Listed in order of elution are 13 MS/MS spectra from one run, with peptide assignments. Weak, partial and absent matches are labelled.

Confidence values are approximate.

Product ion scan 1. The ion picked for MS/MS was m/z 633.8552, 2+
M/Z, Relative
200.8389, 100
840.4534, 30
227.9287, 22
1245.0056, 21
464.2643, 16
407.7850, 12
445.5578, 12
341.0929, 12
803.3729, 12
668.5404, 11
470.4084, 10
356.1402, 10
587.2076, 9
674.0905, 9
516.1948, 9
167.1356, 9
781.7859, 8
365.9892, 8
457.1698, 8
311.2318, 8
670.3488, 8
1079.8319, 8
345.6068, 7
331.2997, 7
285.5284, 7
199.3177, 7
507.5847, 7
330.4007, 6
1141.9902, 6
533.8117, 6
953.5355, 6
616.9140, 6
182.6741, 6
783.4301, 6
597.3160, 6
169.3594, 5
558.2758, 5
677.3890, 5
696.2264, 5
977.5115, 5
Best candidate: AELIGLEISHGK
Confidence in the match: 90%
Other contenders: none
From protein: Endothelial-monocyte activating polypeptide II (692809, Q2F6A4)
Protein positions: 68-79
Order not fixed by the main ion series: A1-E2, E7-K12
Identified fragments:
* 670.3488 = y6
* 783.4301 = y7
* 840.4534 = y8
* 953.5355 = y9
* 533.8117 = y10++

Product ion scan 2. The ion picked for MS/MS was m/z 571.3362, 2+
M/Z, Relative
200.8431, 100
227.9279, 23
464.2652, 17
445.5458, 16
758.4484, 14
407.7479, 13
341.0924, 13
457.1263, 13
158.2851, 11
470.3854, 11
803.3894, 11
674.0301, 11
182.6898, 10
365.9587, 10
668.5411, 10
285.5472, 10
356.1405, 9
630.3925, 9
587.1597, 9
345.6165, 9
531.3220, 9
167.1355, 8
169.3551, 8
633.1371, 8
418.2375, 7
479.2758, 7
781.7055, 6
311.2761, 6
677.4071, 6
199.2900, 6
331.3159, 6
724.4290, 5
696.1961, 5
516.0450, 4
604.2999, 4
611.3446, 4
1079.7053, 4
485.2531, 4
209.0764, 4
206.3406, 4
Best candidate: ALAGAGAVLTAAR
Confidence in the match: 90%
Other contenders: none
From protein: 26S proteasome non-ATPase regulatory subunit 13 (693113, Q2F5J1)
Protein positions: 348-360
Order not fixed by the main ion series: A1-L2, A3-A5, G6-A7, T10-R13
Identified fragments:
* 418.2375 = y4
* 531.3220 = y5
* 630.3925 = y6
* 758.4484 = y8
* 479.2758 = y11++
* 611.3446 = b8
* 724.4290 = b9

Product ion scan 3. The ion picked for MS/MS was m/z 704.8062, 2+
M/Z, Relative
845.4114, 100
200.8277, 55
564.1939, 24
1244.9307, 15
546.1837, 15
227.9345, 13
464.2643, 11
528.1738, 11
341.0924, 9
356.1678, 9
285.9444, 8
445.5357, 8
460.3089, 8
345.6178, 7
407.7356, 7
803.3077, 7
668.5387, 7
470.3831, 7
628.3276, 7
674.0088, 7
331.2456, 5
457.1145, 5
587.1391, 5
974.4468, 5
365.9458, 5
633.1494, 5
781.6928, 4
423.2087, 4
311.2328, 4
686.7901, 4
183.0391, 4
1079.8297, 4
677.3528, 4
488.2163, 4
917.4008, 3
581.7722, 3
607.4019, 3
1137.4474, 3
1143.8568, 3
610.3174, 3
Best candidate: MDSTEPPYSEPR
Confidence in the match: 90%
Other contenders: none
Order not fixed by the main ion series: M1-D2, S3-T4, P6-E10, P11-R12
Identified fragments:
* 845.4114 = y7
* 423.2087 = y7++
* 974.4468 = y8
* 581.7722 = y10++
* 564.1939 = b5
* 1137.4474 = b10
* 546.1837 = b5-H2O

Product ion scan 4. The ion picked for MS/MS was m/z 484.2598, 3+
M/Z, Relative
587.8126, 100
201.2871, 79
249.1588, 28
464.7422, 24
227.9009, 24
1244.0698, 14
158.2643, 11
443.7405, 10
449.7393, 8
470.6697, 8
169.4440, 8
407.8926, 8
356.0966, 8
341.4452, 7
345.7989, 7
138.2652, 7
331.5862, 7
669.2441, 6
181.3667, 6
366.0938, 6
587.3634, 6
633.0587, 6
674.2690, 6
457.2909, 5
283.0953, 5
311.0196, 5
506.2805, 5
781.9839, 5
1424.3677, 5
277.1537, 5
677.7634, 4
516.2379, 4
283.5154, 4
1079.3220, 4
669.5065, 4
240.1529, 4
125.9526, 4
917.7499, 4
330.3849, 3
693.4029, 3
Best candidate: YIYLSGTDHIIR
Confidence in the match: 90%
Other contenders: none
From protein: Profilin (Q68HB4)
Protein positions: 68-79
Order not fixed by the main ion series: Y1-I2, S5-R12
Identified fragments:
* 449.7393 = y8++
* 506.2805 = y9++
* 587.8126 = y10++
* 277.1537 = b2
* 249.1588 = a2

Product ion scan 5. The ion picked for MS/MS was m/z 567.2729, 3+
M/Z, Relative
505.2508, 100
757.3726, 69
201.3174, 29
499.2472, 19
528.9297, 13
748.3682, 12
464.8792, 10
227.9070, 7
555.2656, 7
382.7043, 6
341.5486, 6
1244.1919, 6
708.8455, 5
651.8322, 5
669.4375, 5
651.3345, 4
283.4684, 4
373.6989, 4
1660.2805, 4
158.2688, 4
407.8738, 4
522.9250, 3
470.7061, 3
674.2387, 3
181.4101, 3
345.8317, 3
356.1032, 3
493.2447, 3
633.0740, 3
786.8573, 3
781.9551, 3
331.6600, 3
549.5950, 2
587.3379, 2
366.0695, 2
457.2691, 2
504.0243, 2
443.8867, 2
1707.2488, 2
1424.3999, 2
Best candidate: DAPDFFKDIEHHTK
Confidence in the match: 90%
Other contenders: none
Order not fixed by the main ion series: F5-D8, I9-K14
Identified fragments:
* 382.7043 = y6++
* 651.3345 = y10++
* 708.8455 = y11++
* 757.3726 = y12++
* 528.9297 = y13+++
* 505.2508 = y4-NH3
* 373.6989 = y6-H2O++
* 748.3682 = y12-H2O++
* 651.8322 = y10++ iso1

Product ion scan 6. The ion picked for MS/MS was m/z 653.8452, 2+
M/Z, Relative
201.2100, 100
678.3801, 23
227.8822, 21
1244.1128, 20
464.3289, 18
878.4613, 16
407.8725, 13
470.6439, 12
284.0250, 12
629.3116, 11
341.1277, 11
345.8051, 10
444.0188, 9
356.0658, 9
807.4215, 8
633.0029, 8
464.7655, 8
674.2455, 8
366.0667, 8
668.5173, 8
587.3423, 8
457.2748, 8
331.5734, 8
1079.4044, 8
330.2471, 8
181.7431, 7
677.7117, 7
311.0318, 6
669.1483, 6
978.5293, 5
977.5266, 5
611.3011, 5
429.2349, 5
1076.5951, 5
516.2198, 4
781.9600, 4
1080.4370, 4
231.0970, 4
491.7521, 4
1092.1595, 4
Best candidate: TEVVAEPFSVTK
Confidence in the match: 90%
Other contenders: none
Order not fixed by the main ion series: T1-E2, P7-K12
Identified fragments:
* 678.3801 = y6
* 807.4215 = y7
* 878.4613 = y8
* 977.5266 = y9
* 1076.5951 = y10
* 231.0970 = b2
* 429.2349 = b4
* 629.3116 = b6
* 611.3011 = b6-H2O
* 978.5293 = y9 iso1

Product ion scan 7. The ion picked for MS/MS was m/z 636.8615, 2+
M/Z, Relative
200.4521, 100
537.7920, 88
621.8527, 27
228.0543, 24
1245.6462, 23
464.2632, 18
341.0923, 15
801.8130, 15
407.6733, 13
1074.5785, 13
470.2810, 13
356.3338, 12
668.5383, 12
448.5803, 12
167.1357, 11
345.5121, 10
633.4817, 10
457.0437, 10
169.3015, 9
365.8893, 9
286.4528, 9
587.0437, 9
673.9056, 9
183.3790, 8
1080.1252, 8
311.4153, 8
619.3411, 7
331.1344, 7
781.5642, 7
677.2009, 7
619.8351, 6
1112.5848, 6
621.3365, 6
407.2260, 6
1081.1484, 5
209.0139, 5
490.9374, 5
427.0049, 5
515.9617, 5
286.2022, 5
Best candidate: VVPIVETGAPYK
Confidence in the match: 60%
Other contenders: none
Identified fragments:
* 407.2260 = y3
* 1074.5785 = y10
* 537.7920 = y10++

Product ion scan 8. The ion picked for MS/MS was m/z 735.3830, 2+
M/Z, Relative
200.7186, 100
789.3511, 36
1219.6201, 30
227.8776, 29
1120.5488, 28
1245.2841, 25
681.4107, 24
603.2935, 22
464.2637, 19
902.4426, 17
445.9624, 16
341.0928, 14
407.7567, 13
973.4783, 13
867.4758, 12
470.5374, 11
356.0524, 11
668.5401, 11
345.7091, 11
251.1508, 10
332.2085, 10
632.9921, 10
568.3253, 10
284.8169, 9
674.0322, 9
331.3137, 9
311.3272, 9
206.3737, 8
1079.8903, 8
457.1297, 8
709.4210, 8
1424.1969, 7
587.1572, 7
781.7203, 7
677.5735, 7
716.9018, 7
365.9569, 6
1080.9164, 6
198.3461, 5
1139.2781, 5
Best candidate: HLVFAIGEPC[+58.0055]IGR
Confidence in the match: 90%
Other contenders: none
Identified fragments:
* 603.2935 = y5
* 789.3511 = y7
* 902.4426 = y8
* 973.4783 = y9
* 1120.5488 = y10
* 1219.6201 = y11
* 251.1508 = b2
* 568.3253 = b5
* 681.4107 = b6
* 867.4758 = b8
* 332.2085 = b3-H2O

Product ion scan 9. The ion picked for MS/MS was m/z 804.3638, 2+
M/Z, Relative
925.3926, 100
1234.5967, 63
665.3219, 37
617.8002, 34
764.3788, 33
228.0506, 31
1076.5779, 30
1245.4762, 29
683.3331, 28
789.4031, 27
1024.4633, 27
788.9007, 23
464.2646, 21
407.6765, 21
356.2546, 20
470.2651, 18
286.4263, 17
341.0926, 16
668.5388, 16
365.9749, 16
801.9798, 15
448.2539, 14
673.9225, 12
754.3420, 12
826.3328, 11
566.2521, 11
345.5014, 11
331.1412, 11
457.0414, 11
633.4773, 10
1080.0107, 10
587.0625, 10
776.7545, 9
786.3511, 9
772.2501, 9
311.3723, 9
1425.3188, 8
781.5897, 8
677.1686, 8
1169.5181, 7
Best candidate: GDGGSPLVC[+58.0055]PIDYEK
Confidence in the match: 90%
Other contenders: none
From protein: Phenoloxidase-activating factor 2 (SPH1, Q8I9N4)
Protein positions: 356-370
Identified fragments:
* 764.3788 = y6
* 925.3926 = y7
* 1024.4633 = y8
* 1234.5967 = y10
* 617.8002 = y10++
* 683.3331 = b8
* 1169.5181 = b12
* 566.2521 = b7-H2O
* 665.3219 = b8-H2O
* 826.3328 = b9-H2O

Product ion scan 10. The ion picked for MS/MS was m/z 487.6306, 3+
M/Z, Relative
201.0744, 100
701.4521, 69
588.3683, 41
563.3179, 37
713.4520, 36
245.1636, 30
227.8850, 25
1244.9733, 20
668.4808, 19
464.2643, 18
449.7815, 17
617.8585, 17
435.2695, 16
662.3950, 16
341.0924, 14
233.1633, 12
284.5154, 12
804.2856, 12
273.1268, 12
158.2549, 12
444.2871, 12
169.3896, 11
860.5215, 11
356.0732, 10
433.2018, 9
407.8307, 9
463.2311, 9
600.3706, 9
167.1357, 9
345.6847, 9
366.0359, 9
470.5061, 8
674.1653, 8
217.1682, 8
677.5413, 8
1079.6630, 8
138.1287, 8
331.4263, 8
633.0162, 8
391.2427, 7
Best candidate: LITAVTSLVQFLR
Confidence in the match: 90%
Other contenders: none
Order not fixed by the main ion series: T3-L8, V9-Q10, F11-R13
Identified fragments:
* 435.2695 = y3
* 662.3950 = y5
* 617.8585 = y11++

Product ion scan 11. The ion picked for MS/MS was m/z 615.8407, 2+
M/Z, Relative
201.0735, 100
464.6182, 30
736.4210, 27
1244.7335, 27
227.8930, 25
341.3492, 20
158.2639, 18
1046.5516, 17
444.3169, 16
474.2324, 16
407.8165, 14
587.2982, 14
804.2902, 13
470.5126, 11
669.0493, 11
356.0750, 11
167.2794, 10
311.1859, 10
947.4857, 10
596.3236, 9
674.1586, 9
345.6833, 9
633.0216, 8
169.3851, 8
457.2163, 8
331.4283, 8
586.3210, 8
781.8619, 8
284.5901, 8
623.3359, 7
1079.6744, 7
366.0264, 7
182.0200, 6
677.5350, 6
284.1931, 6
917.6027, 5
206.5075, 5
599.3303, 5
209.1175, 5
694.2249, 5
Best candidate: AIVDFVYLYK
Confidence in the match: 90%
Other contenders: none
From protein: Vitellogenin domain-containing protein (101743290, A0A8R2M810)
Protein positions: 1854-1863
Order not fixed by the main ion series: A1-I2, D4-V6, Y7-K10
Identified fragments:
* 586.3210 = y4
* 947.4857 = y7
* 1046.5516 = y8
* 284.1931 = b3

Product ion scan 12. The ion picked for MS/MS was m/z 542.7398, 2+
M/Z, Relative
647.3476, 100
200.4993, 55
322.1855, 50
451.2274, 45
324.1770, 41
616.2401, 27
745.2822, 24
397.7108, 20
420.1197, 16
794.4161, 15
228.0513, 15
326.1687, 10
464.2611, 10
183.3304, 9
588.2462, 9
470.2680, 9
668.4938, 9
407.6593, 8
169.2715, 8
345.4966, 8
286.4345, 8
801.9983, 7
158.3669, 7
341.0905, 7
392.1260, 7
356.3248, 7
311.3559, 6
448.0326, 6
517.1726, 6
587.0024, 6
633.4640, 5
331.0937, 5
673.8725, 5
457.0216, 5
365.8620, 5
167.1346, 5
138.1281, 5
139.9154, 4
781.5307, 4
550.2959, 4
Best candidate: EC[+58.0055]FPVEFR
Confidence in the match: 90%
Other contenders: none
From protein: 30K protein 3 (H9B436)
Protein positions: 92-99
Identified fragments:
* 322.1855 = y2
* 451.2274 = y3
* 550.2959 = y4
* 647.3476 = y5
* 324.1770 = y5++
* 794.4161 = y6
* 397.7108 = y6++
* 420.1197 = b3-H2O
* 517.1726 = b4-H2O
* 616.2401 = b5-H2O
* 745.2822 = b6-H2O
* 326.1687 = int(PVE)

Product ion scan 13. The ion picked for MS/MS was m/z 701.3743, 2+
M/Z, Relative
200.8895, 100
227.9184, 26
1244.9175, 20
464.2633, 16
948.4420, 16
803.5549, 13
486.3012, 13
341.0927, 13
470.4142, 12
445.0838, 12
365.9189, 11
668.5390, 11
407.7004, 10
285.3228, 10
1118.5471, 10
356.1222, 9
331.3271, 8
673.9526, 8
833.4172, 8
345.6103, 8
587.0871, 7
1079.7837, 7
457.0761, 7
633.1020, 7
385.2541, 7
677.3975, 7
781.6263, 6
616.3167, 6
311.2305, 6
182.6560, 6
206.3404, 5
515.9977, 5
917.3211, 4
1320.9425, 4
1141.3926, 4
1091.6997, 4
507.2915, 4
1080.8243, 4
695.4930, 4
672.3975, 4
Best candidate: IGIGLDC[+58.0055]SVTPLR
Confidence in the match: 90%
Other contenders: none
From protein: Selenophosphate synthetase (sps1, Q3HR35)
Protein positions: 90-102
Identified fragments:
* 385.2541 = y3
* 486.3012 = y4
* 672.3975 = y6
* 833.4172 = y7
* 948.4420 = y8
* 1118.5471 = y10
* 616.3167 = y11++

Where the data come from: The specimen is from Bombyx mori. Proteins extracted, separated by SDS-PAGE, in-gel digested; peptides analysed by shotgun nanoflow LC-MS/MS on an Ettan MDLC system coupled to an LTQ-Orbitrap. Proteolytic enzyme: trypsin. Spectra from LTQ Orbitrap.